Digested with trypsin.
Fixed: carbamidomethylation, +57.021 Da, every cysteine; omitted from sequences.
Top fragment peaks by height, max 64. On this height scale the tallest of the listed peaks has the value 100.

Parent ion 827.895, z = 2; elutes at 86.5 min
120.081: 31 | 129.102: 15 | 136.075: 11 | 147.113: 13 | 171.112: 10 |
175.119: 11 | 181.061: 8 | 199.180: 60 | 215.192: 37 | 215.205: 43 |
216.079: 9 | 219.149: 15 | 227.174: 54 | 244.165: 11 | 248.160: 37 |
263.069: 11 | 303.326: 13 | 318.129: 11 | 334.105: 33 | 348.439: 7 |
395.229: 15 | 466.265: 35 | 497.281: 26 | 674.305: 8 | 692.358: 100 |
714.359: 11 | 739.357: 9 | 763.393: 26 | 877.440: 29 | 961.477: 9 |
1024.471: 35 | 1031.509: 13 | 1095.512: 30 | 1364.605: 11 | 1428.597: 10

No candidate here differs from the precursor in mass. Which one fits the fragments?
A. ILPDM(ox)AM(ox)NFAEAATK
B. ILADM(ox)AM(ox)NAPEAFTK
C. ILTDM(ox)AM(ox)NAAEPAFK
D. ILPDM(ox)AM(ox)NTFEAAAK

(B)

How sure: 0.99
Peak labels:
ion	m/z
immonium F	120.081
y1-H2O	129.102
y1	147.113
a2	199.180
b2	227.174
y2	248.160
internal DM(ox)	263.069
internal ADM(ox)	334.105
y3	395.229
y4	466.265
y6	692.358
y7	763.393
y8	877.440
y9	1024.471
y10-CH4SO	1031.509
y10	1095.512
y13-CH4SO	1364.605
y13	1428.597